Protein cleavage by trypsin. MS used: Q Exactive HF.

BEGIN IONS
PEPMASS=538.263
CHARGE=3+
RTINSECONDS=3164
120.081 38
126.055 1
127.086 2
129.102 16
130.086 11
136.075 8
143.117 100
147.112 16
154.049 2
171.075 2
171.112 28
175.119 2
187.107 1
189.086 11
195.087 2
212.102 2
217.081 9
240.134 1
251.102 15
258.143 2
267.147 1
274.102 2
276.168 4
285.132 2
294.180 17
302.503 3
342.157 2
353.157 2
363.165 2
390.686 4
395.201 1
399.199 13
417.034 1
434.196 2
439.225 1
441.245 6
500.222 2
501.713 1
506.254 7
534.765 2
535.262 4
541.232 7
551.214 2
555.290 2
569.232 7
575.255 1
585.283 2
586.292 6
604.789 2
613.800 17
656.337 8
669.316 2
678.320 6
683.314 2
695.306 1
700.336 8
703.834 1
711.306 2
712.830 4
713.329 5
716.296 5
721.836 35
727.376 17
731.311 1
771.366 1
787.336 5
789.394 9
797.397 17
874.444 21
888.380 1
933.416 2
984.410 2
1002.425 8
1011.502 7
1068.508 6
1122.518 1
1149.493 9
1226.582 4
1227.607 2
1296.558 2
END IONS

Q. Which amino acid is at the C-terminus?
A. Residue: lysine (K).

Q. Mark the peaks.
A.
y1 +K 147.112
y2 +F 294.180
y3 +F 441.245
y4 +N 555.290
y5 +T 656.337
y6 +A 727.376
y7 +F 874.444
y8 +H 1011.502
y8++ 506.254
y9++ +G 534.765
y10++ +T 585.283
y11 +G 1226.582
y11++ 613.800
y12++ +E 678.320
y13++ +S 721.836
y14++ +V 771.366
b2 +AV 171.112
b3 +S 258.143
y1-H2O 129.102
y1-NH3 130.086
y2-H2O 276.168
y11-H2O++ 604.789
y12-H2O++ 669.316
y13-H2O++ 712.830
y13-NH3++ 713.329
b3-H2O 240.134
a2 143.117
int VS 187.107
int SE-CO 189.086
int GH 195.087
int SE 217.081
int SEG 274.102
int HF 285.132
int GHF 342.157
int GTGH 353.157
int TNF 363.165
immonium F 120.081

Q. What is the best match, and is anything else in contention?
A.
#1 AVSEGTGHFATNFFK | confident

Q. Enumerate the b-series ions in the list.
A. b2 and b3.

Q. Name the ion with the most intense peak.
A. You are looking at a2 at m/z 143.117, which corresponds to the first 2 residues (AV), charge 1+, minus CO.

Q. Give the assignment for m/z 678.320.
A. m/z 678.320 is identified as y12++, representing the last 12 residues (EGTGHFATNFFK), charge 2+.